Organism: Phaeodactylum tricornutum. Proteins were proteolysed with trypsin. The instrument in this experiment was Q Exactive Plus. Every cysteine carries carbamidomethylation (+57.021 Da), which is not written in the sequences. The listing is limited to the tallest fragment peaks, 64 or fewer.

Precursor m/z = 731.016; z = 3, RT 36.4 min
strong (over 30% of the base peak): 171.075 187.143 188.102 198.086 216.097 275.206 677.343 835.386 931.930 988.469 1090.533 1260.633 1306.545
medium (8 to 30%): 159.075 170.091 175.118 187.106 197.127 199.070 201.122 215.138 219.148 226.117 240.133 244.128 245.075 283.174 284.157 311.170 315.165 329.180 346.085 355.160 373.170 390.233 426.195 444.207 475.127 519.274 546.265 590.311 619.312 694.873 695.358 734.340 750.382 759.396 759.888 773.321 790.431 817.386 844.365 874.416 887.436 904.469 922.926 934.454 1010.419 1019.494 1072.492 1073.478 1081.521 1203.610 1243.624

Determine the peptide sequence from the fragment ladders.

The precursor's neutral mass is 2190.026 Da, given m/z 731.016 and charge 3+.

y series from the C-terminal end, starting value H2O + H+ (19.018):
y2 275.206: +256.188 = perhaps K + K
y3 390.233: +115.027 = D
y4 519.274: +129.041 = E
y5 590.311: +71.037 = A
y6 677.343: +87.032 = S
y7 790.431: +113.088 = L/I
y8 904.469: +114.038 = N
y9 1019.494: +115.025 = D
y10 1090.533: +71.039 = A
y11 1203.610: +113.077 = L/I
y12 1260.633: +57.023 = G
Remaining mass between the last y ion and MH+: 930.40 = residues not identified by this step

Take a proton (1.007) as the start and read the b series from the N-terminus:
b2 216.097: +215.090 = perhaps N + T, or Q + S (order unknown)
b3 329.180: +113.083 = L/I
b4 444.207: +115.027 = D

Across the two ladders, b 444.207 to the complement of y 1260.633: 487.20 = residues not identified by this step

Combined: [215.090]LD[487.20]GLADNLSAED[256.188]. These steps give only the mass of each gap. Mass does not tell L from I, so L stands for either.

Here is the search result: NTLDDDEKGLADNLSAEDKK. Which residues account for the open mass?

215.090 = NT (calculated 215.091)
487.20 = DDEK (calculated 487.191)
256.188 = KK (calculated 256.190)
Whole peptide: calculated 2190.029 Da, measured 2190.026.

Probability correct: 99%
Interpreted peaks:
* 275.206 = y2
* 390.233 = y3
* 519.274 = y4
* 590.311 = y5
* 677.343 = y6
* 790.431 = y7
* 904.469 = y8
* 1019.494 = y9
* 1090.533 = y10
* 1203.610 = y11
* 1260.633 = y12
* 694.873 = y13²⁺
* 759.396 = y14²⁺
* 874.416 = y16²⁺
* 931.930 = y17²⁺
* 988.469 = y18²⁺
* 216.097 = b2
* 329.180 = b3
* 444.207 = b4
* 187.106 = y3-NH3²⁺
* 887.436 = y8-NH3
* 750.382 = y14-H2O²⁺
* 922.926 = y17-H2O²⁺
* 198.086 = b2-H2O
* 199.070 = b2-NH3
* 311.170 = b3-H2O
* 426.195 = b4-H2O
* 188.102 = a2
* 159.075 = internal SA
* 187.143 = internal TL-CO
* 197.127 = internal TL-H2O
* 201.122 = internal LS
* 215.138 = internal TL
* 244.128 = internal DK
* 245.075 = internal DE
* 315.165 = internal EKG
* 346.085 = internal DDD
* 355.160 = internal DEK-H2O
* 373.170 = internal DEK
* 475.127 = internal DDDE